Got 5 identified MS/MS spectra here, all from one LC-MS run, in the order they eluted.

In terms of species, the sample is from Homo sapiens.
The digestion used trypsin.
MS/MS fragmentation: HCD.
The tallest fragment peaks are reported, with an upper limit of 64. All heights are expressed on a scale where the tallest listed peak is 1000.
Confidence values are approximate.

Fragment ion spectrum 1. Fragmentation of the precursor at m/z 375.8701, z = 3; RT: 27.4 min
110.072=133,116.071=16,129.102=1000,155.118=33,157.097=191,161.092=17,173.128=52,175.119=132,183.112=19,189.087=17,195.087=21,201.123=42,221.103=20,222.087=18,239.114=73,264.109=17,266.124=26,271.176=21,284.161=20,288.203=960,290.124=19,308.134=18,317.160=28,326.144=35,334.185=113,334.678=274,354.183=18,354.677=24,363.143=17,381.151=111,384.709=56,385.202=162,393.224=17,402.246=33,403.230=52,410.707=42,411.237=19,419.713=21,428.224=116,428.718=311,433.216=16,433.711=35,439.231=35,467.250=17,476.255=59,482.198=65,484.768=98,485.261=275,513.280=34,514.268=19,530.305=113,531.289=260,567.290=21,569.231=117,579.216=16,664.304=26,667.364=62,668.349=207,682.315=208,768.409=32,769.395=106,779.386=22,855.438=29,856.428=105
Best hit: GVLSTHQN(+0.98)IR [very likely]
Modifications: deamidation on N8
Explained intensity: 76%
Bond coverage: 8 of 9
Taxon: Homo sapiens
Observed mass: 1124.588 Da
Residues the ladder does not order: G1-V2
Fragment ions:
110.072	Imm-H
129.102	a2
157.097	b2
161.092	internal-ST-CO
173.128	internal-LS-CO
175.119	y1
183.112	internal-LS-H2O
189.087	internal-ST
201.123	internal-LS
221.103	internal-TH-H2O
239.114	internal-TH
266.124	internal-HQ
271.176	y2-NH3
288.203	y2
308.134	internal-STH-H2O
326.144	internal-STH
334.678	y5^2
381.151	internal-HQN(+0.98)
385.202	y6^2
403.230	y3
428.718	y7^2
439.231	internal-LSTH
482.198	internal-THQN(+0.98)
485.261	y8^2
513.280	y4-H2O
531.289	y4
668.349	y5
769.395	y6
856.428	y7

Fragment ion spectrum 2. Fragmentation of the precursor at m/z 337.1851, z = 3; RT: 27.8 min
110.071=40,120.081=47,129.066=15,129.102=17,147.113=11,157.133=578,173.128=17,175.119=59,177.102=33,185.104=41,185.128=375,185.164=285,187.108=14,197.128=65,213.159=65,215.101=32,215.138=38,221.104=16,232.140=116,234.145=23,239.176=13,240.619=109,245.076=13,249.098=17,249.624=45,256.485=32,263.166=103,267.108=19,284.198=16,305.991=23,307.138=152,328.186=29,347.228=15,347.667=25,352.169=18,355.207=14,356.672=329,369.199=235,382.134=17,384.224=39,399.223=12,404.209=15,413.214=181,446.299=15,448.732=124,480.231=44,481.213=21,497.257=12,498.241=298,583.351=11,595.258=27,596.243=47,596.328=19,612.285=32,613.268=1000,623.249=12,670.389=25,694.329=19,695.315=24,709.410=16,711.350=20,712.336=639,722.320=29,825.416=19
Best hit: IALVDQ(+0.98)HGR [near certain]
Modifications: deamidation on Q6
Explained intensity: 86%
Bond coverage: 8 of 8
Taxon: Homo sapiens
Observed mass: 1008.533 Da
Residues the ladder does not order: none
Fragment ions:
110.071	Imm-H
157.133	a2
175.119	y1
185.104	y3^2
185.128	b2
185.164	internal-LV-CO
187.108	internal-VD-CO
213.159	internal-LV
215.101	internal-VD
232.140	y2
245.076	internal-DQ(+0.98)
249.624	y4^2
267.108	internal-Q(+0.98)H
284.198	internal-ALV
307.138	y5^2
328.186	internal-LVD
347.667	y6-H2O^2
352.169	y3-NH3
356.672	y6^2
369.199	y3
382.134	internal-DQ(+0.98)H
399.223	internal-ALVD
404.209	y7-H2O^2
413.214	y7^2
448.732	y8^2
480.231	y4-H2O
481.213	y4-NH3
498.241	y4
595.258	y5-H2O
596.243	y5-NH3
613.268	y5
694.329	y6-H2O
695.315	y6-NH3
712.336	y6
825.416	y7

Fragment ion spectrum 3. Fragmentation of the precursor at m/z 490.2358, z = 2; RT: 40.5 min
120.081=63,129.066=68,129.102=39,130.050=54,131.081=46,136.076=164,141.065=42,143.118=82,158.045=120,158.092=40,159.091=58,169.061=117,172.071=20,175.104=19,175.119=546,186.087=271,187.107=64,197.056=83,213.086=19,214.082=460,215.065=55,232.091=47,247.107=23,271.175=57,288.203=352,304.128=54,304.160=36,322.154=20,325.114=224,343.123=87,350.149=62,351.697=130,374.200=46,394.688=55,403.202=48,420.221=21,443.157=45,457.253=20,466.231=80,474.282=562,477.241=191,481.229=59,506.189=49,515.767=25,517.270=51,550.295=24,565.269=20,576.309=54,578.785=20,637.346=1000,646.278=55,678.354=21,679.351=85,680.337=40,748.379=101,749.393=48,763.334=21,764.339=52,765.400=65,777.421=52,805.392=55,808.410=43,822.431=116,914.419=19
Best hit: (+42.01)-DGQYWIR [near certain]
Modifications: acetylation on the N-terminus
Explained intensity: 64%
Bond coverage: 6 of 6
Taxon: Homo sapiens
Observed mass: 978.457 Da
Residues the ladder does not order: none
Fragment ions:
130.050	a1
136.076	Imm-Y
158.045	b1
158.092	y1-NH3
159.091	Imm-W
175.119	y1
186.087	internal-GQ
197.056	b2-H2O
215.065	b2
271.175	y2-NH3
288.203	y2
322.154	internal-YW-CO
325.114	b3-H2O
343.123	b3
350.149	internal-YW
403.202	y6-NH3^2
457.253	y3-NH3
474.282	y3
481.229	precursor-H2O^2
506.189	b4
637.346	y4
748.379	y5-NH3
765.400	y5
805.392	y6-NH3
822.431	y6

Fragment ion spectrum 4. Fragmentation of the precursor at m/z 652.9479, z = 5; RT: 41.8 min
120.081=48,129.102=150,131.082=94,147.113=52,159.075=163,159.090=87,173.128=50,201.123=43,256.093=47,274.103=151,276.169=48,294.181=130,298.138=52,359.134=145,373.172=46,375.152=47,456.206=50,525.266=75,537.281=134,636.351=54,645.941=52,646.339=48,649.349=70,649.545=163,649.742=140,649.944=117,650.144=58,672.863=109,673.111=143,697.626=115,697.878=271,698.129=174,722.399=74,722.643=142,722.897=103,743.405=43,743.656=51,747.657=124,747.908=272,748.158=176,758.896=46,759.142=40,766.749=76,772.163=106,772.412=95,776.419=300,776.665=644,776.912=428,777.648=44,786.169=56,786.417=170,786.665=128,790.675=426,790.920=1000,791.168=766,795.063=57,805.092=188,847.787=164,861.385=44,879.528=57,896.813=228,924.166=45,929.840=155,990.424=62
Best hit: TGDTVVFKDGQYWIRGRTSVDIIKTGGYK [very likely]
Modifications: none
Explained intensity: 26%
Bond coverage: 11 of 28
Taxon: Homo sapiens
Observed mass: 3259.703 Da
Residues the ladder does not order: T1-G2, G10-D21, I22-K24, T25-Y28
Fragment ions:
120.081	Imm-F
129.102	y1-H2O
131.082	a2
147.113	y1
159.075	b2
159.090	Imm-W
256.093	b3-H2O
274.103	b3
373.172	internal-GDTV
375.152	b4
456.206	b5-H2O
525.266	y5
649.349	precursor-H2O^5
649.545	precursor-NH3^5
649.742	precursor-NH3^5 13C
649.944	precursor-NH3^5 13C2
650.144	precursor-NH3^5 13C3
766.749	y20^3
805.092	y21^3
847.787	y22^3
879.528	y8
896.813	y23^3
929.840	y24^3

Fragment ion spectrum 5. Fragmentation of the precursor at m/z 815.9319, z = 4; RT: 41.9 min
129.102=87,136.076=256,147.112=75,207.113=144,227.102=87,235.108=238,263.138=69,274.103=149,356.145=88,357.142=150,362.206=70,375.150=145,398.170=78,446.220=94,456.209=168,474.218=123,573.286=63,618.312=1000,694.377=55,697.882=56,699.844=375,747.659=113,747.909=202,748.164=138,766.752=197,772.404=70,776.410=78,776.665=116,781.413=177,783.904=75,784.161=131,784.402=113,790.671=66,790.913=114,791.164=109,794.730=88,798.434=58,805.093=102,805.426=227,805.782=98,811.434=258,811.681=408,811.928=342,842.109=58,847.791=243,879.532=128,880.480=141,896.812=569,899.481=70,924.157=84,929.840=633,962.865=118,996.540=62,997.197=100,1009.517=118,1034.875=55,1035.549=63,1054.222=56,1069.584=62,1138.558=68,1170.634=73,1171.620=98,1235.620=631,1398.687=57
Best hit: TGDTVVFKDGQYWIRGRTSVDIIKTGGYK [very likely]
Modifications: none
Explained intensity: 52%
Bond coverage: 13 of 28
Taxon: Homo sapiens
Observed mass: 3259.698 Da
Residues the ladder does not order: G10-R15, G16-D21, I22-K24, T25-Y28
Fragment ions:
129.102	y1-H2O
136.076	Imm-Y
147.112	y1
263.138	y5^2
274.103	b3
357.142	b4-H2O
375.150	b4
446.220	a5
456.209	b5-H2O
474.218	b5
573.286	b6
747.659	y26^4
747.909	y14^2
766.752	y20^3
776.410	y27^4
776.665	y27^4 13C
790.671	y28^4
794.730	b21^3
805.093	y21^3
805.426	y21^3 13C
811.434	precursor-H2O^4
811.681	precursor-NH3^4
811.928	precursor-NH3^4 13C
847.791	y22^3
879.532	y8
896.812	y23^3
929.840	y24^3
962.865	y25^3
996.540	y26^3
1034.875	y27^3